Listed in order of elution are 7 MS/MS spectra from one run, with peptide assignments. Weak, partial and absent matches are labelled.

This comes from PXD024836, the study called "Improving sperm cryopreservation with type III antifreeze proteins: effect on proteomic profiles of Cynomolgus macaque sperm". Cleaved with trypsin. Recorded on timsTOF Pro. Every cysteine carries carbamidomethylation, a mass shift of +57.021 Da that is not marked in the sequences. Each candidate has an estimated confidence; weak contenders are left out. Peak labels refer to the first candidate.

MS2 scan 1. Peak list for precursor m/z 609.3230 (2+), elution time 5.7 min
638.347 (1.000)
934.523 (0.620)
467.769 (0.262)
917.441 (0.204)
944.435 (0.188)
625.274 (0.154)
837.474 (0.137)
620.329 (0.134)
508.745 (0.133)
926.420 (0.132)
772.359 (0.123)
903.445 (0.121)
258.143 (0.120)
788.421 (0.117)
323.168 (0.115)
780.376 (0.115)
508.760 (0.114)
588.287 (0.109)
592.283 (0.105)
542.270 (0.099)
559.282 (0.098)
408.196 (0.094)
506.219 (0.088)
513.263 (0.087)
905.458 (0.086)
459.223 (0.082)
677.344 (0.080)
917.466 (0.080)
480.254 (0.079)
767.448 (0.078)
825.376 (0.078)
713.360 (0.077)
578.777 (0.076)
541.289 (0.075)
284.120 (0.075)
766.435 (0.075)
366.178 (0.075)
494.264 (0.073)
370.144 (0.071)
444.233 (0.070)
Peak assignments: 541.289: y5; 638.347: y6 +P; 766.435: y7 +K; 837.474: y8 +A; 934.523: y9 +P; 467.769: y9²⁺; 284.120: b3 +GPE; 903.445: b9; 620.329: y6-H2O
Best match: GPEPAKPPEPAK
How sure: confident, 99%

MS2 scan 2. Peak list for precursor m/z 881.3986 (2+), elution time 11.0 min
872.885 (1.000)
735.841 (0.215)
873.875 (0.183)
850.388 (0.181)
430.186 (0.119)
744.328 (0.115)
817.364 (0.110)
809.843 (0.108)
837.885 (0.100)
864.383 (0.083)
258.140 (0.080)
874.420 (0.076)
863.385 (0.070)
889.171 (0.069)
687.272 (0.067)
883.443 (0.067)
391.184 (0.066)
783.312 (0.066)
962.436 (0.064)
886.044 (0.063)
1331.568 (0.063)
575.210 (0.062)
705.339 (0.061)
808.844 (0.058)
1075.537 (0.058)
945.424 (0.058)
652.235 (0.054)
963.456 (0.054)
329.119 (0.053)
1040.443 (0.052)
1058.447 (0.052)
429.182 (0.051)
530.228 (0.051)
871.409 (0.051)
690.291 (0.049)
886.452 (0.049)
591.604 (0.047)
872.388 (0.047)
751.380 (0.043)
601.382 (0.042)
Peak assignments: 391.184: y3 +DEK; 705.339: y5 +WK; 962.436: y7 +QE; 1075.537: y8 +L; 735.841: y11²⁺ +HEE; 817.364: y12²⁺ +Y; 429.182: b3 +QYH; 687.272: b5 +EE; 258.140: y2-H2O; 945.424: y7-NH3; 783.312: b6-NH3; 1040.443: b8-NH3; 872.388: parent-H2O²⁺; 872.885: parent-NH3²⁺
Best match: QYHEELQEWKDEK
How sure: fairly confident, 90%

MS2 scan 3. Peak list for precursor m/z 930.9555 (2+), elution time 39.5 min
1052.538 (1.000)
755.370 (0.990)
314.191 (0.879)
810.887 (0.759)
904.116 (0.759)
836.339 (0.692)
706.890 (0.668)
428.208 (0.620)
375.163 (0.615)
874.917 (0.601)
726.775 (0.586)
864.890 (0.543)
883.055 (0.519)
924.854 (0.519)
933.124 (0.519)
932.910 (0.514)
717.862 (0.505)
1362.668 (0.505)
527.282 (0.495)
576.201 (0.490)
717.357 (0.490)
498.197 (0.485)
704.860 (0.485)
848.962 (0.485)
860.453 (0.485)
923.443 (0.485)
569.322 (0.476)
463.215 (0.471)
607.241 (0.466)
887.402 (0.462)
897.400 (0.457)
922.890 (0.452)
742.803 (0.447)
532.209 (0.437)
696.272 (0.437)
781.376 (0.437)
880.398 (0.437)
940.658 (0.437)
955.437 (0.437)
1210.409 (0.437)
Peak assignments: 755.370: y6; 1052.538: y9 +SPI; 1362.668: y11 +YF; 717.357: y12²⁺ +A; 428.208: b4; 717.862: y12²⁺ isotope
Best match: IQADAYFSPIHSQLDR
How sure: fairly confident, 90%

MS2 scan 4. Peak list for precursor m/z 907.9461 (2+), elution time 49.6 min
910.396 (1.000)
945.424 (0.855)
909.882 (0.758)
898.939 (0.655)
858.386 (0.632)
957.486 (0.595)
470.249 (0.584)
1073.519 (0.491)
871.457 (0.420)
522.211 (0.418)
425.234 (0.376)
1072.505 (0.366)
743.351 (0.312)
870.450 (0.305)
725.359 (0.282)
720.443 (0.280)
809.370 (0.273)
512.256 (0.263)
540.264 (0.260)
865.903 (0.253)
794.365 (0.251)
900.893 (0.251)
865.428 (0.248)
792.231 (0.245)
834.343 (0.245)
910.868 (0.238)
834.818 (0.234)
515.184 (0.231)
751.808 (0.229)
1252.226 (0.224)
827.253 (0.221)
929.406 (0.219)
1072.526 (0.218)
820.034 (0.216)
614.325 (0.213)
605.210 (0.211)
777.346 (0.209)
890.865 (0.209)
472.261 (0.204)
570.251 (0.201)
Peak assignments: 957.486: y9; 1072.526: y10 +D; 858.386: b7; 945.424: b8 +S; 470.249: y9-H2O²⁺; 540.264: b5-NH3; 725.359: b6-H2O; 898.939: parent-H2O²⁺
Best match: LNLESWDSPGTETPIR
How sure: tentative, 60%

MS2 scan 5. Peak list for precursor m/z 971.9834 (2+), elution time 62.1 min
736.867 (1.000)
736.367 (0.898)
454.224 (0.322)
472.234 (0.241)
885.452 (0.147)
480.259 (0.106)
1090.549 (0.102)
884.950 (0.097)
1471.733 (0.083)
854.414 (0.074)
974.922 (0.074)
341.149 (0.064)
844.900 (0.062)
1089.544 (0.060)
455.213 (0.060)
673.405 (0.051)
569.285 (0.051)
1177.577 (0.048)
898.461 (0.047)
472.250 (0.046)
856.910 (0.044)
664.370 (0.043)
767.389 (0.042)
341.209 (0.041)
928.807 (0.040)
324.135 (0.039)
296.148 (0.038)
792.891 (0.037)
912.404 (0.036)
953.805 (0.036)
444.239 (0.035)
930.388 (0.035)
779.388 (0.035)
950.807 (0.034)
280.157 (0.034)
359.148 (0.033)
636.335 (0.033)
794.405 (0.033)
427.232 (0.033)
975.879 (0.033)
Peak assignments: 480.259: y3 +FWK; 664.370: y5 +LA; 1089.544: y9; 1471.733: y13; 736.367: y13²⁺; 884.950: y16²⁺ +PSL; 359.148: b4; 472.234: b5 +L; 569.285: b6 +P; 767.389: b8 +PT; 854.414: b9 +S; 341.149: b4-H2O; 454.224: b5-H2O; 444.239: a5; 736.867: y13²⁺ isotope; 885.452: y16²⁺ isotope
Best match: SSPSLPPTSPCPALAFWK
How sure: fairly confident, 90%

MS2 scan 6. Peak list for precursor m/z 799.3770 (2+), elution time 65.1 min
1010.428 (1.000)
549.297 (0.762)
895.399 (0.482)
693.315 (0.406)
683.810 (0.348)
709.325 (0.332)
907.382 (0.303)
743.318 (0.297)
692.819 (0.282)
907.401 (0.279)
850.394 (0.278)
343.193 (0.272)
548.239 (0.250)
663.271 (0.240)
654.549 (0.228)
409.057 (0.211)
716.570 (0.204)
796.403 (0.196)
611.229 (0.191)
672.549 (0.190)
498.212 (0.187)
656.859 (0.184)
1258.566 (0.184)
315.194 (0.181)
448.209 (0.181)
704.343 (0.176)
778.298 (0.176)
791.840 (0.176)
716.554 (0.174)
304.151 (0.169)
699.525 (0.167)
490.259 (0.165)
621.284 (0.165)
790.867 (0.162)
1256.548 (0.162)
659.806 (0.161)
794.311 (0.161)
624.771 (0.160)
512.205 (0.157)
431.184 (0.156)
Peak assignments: 548.239: y4; 663.271: y5 +D; 794.311: y6 +M; 907.401: y7 +L; 790.867: parent-NH3²⁺
Best match: SIVDYILMDPM[Oxidation]ER
How sure: fairly confident, 90%

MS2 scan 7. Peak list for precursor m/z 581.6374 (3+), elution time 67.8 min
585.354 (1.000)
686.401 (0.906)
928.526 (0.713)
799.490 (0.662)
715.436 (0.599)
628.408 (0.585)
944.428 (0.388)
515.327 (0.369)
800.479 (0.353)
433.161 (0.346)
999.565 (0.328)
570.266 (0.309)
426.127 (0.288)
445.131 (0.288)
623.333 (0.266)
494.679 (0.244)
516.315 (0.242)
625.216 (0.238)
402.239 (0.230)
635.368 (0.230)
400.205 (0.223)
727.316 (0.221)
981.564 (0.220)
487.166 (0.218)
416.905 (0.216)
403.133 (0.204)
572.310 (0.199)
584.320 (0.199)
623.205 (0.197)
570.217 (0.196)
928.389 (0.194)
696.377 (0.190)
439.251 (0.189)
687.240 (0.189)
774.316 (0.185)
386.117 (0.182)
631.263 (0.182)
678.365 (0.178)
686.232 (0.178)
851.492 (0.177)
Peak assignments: 585.354: y5; 686.401: y6 +T; 799.490: y7 +L; 928.526: y8 +E; 999.565: y9 +A; 944.428: b8; 981.564: y9-H2O; 584.320: y10-H2O²⁺; 727.316: b6-NH3; 439.251: PEVL internal
Best match: VALCNWAELTPEVLK
How sure: fairly confident, 90%